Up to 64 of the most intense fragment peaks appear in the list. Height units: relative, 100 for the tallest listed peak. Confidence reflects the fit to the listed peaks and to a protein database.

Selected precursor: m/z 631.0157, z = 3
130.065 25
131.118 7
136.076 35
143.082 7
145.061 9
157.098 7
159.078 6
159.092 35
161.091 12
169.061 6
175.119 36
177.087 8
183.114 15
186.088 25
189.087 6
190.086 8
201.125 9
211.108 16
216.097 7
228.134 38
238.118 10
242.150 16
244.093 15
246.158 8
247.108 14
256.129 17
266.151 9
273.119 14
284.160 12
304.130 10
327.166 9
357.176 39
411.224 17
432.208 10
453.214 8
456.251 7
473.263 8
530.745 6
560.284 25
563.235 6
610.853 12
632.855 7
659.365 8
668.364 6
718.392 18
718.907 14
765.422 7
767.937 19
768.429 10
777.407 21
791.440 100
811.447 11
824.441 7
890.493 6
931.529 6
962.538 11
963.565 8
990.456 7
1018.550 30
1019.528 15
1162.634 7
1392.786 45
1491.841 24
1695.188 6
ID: INEVTATTVK(+43.01)PIKYDR - 30%
Measured neutral mass: 1890.025 Da
Interpreted peaks: 791.44 -> y6, 357.18 -> b3, 228.13 -> b2, 175.12 -> y1, 136.08 -> Y immonium, 767.94 -> y13 2+, 718.39 -> y12 2+, 211.11 -> b2-NH3, 273.12 -> y2-NH3, 962.54 -> y7, 659.37 -> y11-NH3 2+, 473.26 -> y7-NH3 2+, 453.21 -> y3, 456.25 -> b4

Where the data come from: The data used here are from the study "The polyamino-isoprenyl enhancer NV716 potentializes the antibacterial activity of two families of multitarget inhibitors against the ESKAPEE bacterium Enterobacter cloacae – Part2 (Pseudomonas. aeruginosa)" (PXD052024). Organism: Pseudomonas aeruginosa BWHPSA046. Conditions of this sample: strain: PAO1; material: total cell lysate; extract: streptavidin enrichment of desthiobiotin-clicked proteins. Peptides were generated by digestion with trypsin. For these measurements the instrument was Q Exactive Plus. Fragment m/z values are singly charged equivalents where a charge could be assigned, and as recorded otherwise.